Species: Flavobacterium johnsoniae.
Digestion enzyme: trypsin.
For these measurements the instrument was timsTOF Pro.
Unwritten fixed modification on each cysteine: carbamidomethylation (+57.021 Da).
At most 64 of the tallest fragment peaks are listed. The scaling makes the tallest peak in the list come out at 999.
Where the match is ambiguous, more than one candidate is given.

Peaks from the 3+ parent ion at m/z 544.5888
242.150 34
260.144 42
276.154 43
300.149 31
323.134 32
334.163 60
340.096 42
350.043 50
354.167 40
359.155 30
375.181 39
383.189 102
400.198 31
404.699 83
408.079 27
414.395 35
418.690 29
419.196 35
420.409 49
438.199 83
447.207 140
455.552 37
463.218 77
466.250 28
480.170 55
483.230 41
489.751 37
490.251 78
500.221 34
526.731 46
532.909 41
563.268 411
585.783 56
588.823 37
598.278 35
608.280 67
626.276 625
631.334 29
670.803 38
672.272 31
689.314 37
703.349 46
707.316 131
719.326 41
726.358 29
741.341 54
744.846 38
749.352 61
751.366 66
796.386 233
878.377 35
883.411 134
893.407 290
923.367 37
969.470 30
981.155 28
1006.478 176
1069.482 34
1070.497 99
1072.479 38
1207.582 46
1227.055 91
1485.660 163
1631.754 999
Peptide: HRGPDWSGIYSNDK
Reliability: 99%
Modified residues: none | Matched intensity: 63% | Neutral mass: 1630.745 Da | Order taken from the database: H1-D5, S11-D13
Peak identities:
  276.154 b2-H2O
  334.163 b3-NH3
  359.155 y3-NH3
  375.181 b6^2
  418.690 b7^2
  438.199 b8-H2O^2
  447.207 b8^2
  463.218 y4
  526.731 y9-NH3^2
  563.268 b5
  626.276 y5
  749.352 b6
  796.386 y7
  883.411 y8
  893.407 b8
  1006.478 b9
  1069.482 y9
  1485.660 b13
  1631.754 prec